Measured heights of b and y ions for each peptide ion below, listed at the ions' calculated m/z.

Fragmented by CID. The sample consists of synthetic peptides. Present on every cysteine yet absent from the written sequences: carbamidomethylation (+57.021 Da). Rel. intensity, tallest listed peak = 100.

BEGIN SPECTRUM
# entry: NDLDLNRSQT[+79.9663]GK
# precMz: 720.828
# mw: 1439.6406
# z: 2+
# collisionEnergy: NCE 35
  204.1343 -> 2.00 [y2]
  230.0771 -> 3.00 [b2]
  343.1612 -> 9.00 [b3]
  385.1483 -> 2.00 [y3]
  458.1881 -> 10.00 [b4]
  492.2371 -> 8.00 [y8^2+]
  549.7506 -> 4.00 [y9^2+]
  571.2722 -> 4.00 [b5]
  600.2389 -> 8.00 [y5]
  606.2927 -> 60.99 [y10^2+]
  663.8061 -> 100.00 [y11^2+]
  685.3151 -> 4.00 [b6]
  756.3400 -> 3.00 [y6]
  841.4163 -> 10.00 [b7]
  870.3829 -> 5.00 [y7]
  928.4483 -> 6.00 [b8]
  983.4670 -> 11.00 [y8]
  1056.5068 -> 14.00 [b9]
  1098.4939 -> 3.00 [y9]
  1237.5209 -> 1.00 [b10]
  1294.5424 -> 3.00 [b11]
END SPECTRUM

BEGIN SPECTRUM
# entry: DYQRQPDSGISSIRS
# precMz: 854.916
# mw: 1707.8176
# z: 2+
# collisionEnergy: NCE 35
  360.2060 -> 1.18 [y7^2+]
  375.2350 -> 2.35 [y3]
  403.7220 -> 7.06 [y8^2+]
  407.1561 -> 1.18 [b3]
  461.2354 -> 3.53 [y9^2+]
  462.2671 -> 2.35 [y4]
  509.7618 -> 9.41 [y10^2+]
  549.2991 -> 4.71 [y5]
  563.2573 -> 5.88 [b4]
  580.7702 -> 7.06 [b10^2+]
  651.8417 -> 4.71 [y12^2+]
  662.3832 -> 1.18 [y6]
  667.8022 -> 5.88 [b12^2+]
  691.3158 -> 4.71 [b5]
  715.8710 -> 1.18 [y13^2+]
  719.4046 -> 5.88 [y7]
  788.3686 -> 22.35 [b6]
  797.4026 -> 100.00 [y14^2+]
  802.3948 -> 7.06 [b14^2+]
  806.4366 -> 67.04 [y8]
  903.3955 -> 51.76 [b7]
  921.4636 -> 2.35 [y9]
  990.4276 -> 1.18 [b8]
  1018.5164 -> 17.65 [y10]
  1047.4490 -> 1.18 [b9]
  1146.5750 -> 4.71 [y11]
  1160.5331 -> 2.35 [b10]
  1247.5651 -> 1.18 [b11]
END SPECTRUM

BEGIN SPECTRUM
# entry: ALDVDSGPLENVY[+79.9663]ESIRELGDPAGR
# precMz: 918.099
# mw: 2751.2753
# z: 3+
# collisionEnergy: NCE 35
  300.1554 -> 10.00 [b3]
  399.2238 -> 6.00 [b4]
  400.2303 -> 40.99 [y4]
  485.7569 -> 6.00 [y9^2+]
  514.2507 -> 5.00 [b5]
  515.2573 -> 4.00 [y5]
  542.2989 -> 3.00 [y10^2+]
  572.2787 -> 4.00 [y6]
  585.8149 -> 4.00 [y11^2+]
  601.2828 -> 7.00 [b6]
  650.3362 -> 3.00 [y12^2+]
  658.3043 -> 9.00 [b7]
  685.3628 -> 2.00 [y7]
  755.3570 -> 2.00 [b8]
  771.8511 -> 8.00 [y13^2+]
  814.4053 -> 5.00 [y8]
  821.3853 -> 5.00 [y14^2+]
  868.4411 -> 5.00 [b9]
  878.4067 -> 17.00 [y15^2+]
  942.9280 -> 8.00 [y16^2+]
  970.5065 -> 3.00 [y9]
  997.4836 -> 5.00 [b10]
  999.4700 -> 11.00 [y17^2+]
  1034.4672 -> 4.00 [b18^2+]
  1047.9965 -> 36.01 [y18^2+]
  1076.5072 -> 64.01 [y19^2+]
  1091.0092 -> 6.00 [b19^2+]
  1111.5266 -> 6.00 [b11]
  1120.0232 -> 68.99 [y20^2+]
  1170.6226 -> 3.00 [y11]
  1177.0334 -> 12.00 [b21^2+]
  1177.5366 -> 100.00 [y21^2+]
  1210.5950 -> 3.00 [b12]
  1225.5598 -> 3.00 [b22^2+]
  1227.0708 -> 7.00 [y22^2+]
  1261.0784 -> 2.00 [b23^2+]
  1284.5844 -> 22.00 [y23^2+]
  1299.6652 -> 1.00 [y12]
  1782.7833 -> 1.00 [b16]
END SPECTRUM